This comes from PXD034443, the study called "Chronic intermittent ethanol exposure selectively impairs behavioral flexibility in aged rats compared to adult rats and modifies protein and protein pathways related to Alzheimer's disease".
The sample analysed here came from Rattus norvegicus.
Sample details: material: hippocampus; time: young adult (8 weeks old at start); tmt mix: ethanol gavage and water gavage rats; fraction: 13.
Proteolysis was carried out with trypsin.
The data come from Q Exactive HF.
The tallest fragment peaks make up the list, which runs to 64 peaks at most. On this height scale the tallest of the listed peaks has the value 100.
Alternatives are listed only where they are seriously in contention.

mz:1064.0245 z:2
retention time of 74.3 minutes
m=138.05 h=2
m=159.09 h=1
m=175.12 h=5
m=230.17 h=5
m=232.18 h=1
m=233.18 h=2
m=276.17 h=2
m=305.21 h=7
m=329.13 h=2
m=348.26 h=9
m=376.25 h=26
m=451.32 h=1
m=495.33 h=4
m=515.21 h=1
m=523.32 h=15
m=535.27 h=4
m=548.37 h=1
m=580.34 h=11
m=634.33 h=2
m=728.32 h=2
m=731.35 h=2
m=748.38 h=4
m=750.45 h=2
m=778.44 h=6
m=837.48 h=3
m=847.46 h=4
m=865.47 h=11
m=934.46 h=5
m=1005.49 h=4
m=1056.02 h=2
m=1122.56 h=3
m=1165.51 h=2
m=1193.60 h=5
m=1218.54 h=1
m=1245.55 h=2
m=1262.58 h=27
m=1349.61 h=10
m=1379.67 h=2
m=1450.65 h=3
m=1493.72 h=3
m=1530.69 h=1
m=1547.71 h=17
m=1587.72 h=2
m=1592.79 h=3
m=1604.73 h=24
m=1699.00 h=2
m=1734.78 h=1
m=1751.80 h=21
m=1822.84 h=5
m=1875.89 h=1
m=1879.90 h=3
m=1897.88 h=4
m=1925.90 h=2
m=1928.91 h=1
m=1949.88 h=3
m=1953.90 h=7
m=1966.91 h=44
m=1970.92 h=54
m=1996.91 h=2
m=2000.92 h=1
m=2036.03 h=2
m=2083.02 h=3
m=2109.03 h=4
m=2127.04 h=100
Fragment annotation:
175.12 → y1+
276.17 → y2+
535.27 → y4+
634.33 → y5+
748.38 → y6+
934.46 → y7+
1005.49 → y8+
1262.58 → y10+
1349.61 → y11+
1450.65 → y12+
1547.71 → y13+
1604.73 → y14+
1751.80 → y15+
376.25 → b1+
523.32 → b2+
580.34 → b3+
778.44 → b5+
865.47 → b6+
1122.56 → b8+
1193.60 → b9+
1379.67 → b10+
1493.72 → b11+
1592.79 → b12+
731.35 → y6-NH3+
1245.55 → y10-NH3+
1530.69 → y13-NH3+
1587.72 → y14-NH3+
847.46 → b6-H2O+
348.26 → a1+
495.33 → a2+
750.45 → a5+
837.48 → a6+
2127.04 → prec+
329.13 → internal PC(+57.02)A
515.21 → internal PC(+57.02)AW
728.32 → internal PC(+57.02)AWNV
159.09 → imm. W
305.21 → tag ion
Top hit: (+304.21)-AFGPTSPC(+57.02)AWNVC(+57.02)VTR, almost certain, 99%
Formula: C87[13C]7H144N24[15N]2O26S2
Calculated mass: 2126.0362 Da
Mass error: -0.8 ppm
Explained intensity: 69%
Taxon: Rattus norvegicus
Neutral mass: 2126.034 Da